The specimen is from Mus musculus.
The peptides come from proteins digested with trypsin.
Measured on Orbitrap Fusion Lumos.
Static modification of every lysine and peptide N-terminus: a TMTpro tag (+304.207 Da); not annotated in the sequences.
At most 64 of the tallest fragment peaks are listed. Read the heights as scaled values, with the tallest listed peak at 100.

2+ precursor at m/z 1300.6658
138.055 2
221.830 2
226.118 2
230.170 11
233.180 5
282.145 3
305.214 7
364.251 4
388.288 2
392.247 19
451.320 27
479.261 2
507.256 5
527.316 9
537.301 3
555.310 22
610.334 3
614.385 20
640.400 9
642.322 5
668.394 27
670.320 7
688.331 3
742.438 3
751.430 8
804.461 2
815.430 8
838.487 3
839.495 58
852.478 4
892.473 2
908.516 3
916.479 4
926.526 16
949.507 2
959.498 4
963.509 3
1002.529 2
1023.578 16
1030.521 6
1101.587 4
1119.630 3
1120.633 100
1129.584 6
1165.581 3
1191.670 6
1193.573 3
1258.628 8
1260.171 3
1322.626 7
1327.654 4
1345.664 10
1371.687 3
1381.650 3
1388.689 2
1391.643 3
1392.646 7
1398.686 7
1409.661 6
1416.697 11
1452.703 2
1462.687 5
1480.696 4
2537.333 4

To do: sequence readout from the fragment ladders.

The neutral mass of the precursor (m/z 1300.6658, 2+) is 2599.317 Da.

y ladder from the C-terminus, baseline water + proton = 19.018:
y1 451.320: +432.302 = K(+304.21)
y2 614.385: +163.065 = Y
y3 742.438: +128.053 = Q
y4 839.495: +97.057 = P
y5 926.526: +87.031 = S
y6 1023.578: +97.052 = P
y7 1120.633: +97.055 = P
y8 1191.670: +71.037 = A
The last y ion falls 1408.65 short of MH+, which corresponds to a gap (residues unknown)

b series read N-terminus first; origin at a proton (1.007):
b1 392.247: +391.240 = S with the terminal +304.21
b2 555.310: +163.063 = Y
b3 668.394: +113.084 = L/I
b4 815.430: +147.036 = M(+15.99)
b5 916.479: +101.049 = T
b6 1030.521: +114.042 = N
b7 1193.573: +163.052 = Y
b8 1322.626: +129.053 = E
b9 1409.661: +87.035 = S
b10 1480.696: +71.035 = A

Answer: the peptide is SYLM(+15.99)TNYESAPPSPQYK, with calculated mass 2599.313 Da. The steps do not tell L from I, so the letters chosen there are not shown by the ladders.

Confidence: secure, 99%
Peaks accounted for:
226.12,internal-PQ
282.15,internal-PPS
305.21,whole tag
364.25,a1
392.25,b1
451.32,y1
507.26,internal-PPSPQ
527.32,a2
537.30,b2-H2O
555.31,b2
614.39,y2
640.40,a3
668.39,b3
670.32,internal-PPSPQY
742.44,y3
751.43,b4-CH4SO
815.43,b4
839.50,y4
852.48,b5-CH4SO
908.52,y5-H2O
916.48,b5
926.53,y5
1002.53,a6
1023.58,y6
1030.52,b6
1120.63,y7
1129.58,b7-CH4SO
1165.58,a7
1191.67,y8
1193.57,b7
1258.63,b8-CH4SO
1322.63,b8
1345.66,b9-CH4SO
1391.64,b9-H2O
1409.66,b9
1416.70,b10-CH4SO
1452.70,a10
1462.69,b10-H2O
1480.70,b10